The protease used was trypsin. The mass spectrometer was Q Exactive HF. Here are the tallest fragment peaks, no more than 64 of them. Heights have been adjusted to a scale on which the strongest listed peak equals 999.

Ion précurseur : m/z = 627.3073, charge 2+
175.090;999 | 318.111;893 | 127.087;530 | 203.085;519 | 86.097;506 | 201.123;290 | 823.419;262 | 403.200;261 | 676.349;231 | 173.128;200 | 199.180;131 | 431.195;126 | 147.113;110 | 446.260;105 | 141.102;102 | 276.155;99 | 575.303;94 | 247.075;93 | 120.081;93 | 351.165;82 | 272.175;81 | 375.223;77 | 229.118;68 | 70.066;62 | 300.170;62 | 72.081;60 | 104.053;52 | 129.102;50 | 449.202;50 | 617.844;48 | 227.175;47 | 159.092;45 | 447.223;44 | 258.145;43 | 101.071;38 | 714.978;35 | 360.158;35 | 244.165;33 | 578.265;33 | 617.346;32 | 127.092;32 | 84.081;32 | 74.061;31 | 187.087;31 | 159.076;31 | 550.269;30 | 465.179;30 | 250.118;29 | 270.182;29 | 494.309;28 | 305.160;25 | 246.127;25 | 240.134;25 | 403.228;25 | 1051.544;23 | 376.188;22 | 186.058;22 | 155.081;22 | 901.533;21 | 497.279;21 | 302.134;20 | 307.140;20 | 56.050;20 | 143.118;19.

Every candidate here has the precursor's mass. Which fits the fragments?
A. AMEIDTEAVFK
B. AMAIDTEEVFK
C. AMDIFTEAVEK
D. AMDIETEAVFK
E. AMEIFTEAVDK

Best fit: C
Matched b and y ion counts: 3 for A, 3 for B, 11 for C, 6 for D and 3 for E.

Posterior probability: 99%
What each peak is:
147.113: y1
276.155: y2
375.223: y3
446.260: y4
575.303: y5
676.349: y6
823.419: y7
203.085: b2
318.111: b3
431.195: b4
578.265: b5
129.102: y1-H2O
258.145: y2-H2O
175.090: a2
403.200: a4
550.269: a5
201.123: int. DI-CO
229.118: int. DI
247.075: int. MD
302.134: int. TEA
360.158: int. MDI
376.188: int. DIF
449.202: int. FTEA
72.081: imm. V
74.061: imm. T
84.081: imm. K-NH3
86.097: imm. L/I
104.053: imm. M
120.081: imm. F